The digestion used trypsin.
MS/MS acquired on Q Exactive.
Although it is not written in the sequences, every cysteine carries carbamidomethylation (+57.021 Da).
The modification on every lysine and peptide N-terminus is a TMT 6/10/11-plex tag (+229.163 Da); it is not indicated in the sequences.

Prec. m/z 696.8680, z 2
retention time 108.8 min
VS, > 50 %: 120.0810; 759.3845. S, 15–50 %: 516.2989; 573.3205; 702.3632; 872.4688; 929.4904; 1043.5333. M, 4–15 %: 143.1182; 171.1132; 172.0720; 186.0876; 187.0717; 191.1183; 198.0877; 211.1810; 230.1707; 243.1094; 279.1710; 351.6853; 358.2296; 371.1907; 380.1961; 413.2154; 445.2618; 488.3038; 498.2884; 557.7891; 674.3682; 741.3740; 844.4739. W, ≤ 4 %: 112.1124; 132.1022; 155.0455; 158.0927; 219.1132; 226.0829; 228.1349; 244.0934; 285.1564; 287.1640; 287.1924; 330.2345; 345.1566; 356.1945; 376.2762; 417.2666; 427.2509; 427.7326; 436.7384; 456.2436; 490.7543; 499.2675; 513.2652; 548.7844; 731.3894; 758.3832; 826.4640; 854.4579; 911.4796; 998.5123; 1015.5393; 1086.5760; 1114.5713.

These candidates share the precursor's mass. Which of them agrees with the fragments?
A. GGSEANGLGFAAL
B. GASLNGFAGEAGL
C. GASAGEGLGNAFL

C: GASAGEGLGNAFL. Matching the b and y ions to the spectrum gives 2 for A, 4 for B and 13 for C.

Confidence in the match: secure
Assigned peaks: 132.1022 [y1] | 279.1710 [y2] | 287.1924 [b1] | 358.2296 [b2] | 445.2618 [b3] | 516.2989 [b4] | 573.3205 [b5] | 702.3632 [b6] | 759.3845 [b7] | 872.4688 [b8] | 929.4904 [b9] | 1043.5333 [b10] | 1114.5713 [b11] | 427.2509 [b3-H2O] | 498.2884 [b4-H2O] | 741.3740 [b7-H2O] | 854.4579 [b8-H2O] | 911.4796 [b9-H2O] | 330.2345 [a2] | 417.2666 [a3] | 488.3038 [a4] | 674.3682 [a6] | 731.3894 [a7] | 844.4739 [a8] | 1015.5393 [a10] | 1086.5760 [a11] | 143.1182 [internal GL-CO] | 158.0927 [internal NA-CO] | 171.1132 [internal GL] | 172.0720 [internal GN] | 186.0876 [internal NA] | 187.0717 [internal GE] | 191.1183 [internal AF-CO] | 219.1132 [internal AF] | 226.0829 [internal GEG-H2O] | 228.1349 [internal GLG] | 243.1094 [internal GNA] | 244.0934 [internal GEG] | 285.1564 [internal LGN] | 356.1945 [internal LGNA] | 120.0810 [imm. F] | 230.1707 [whole tag]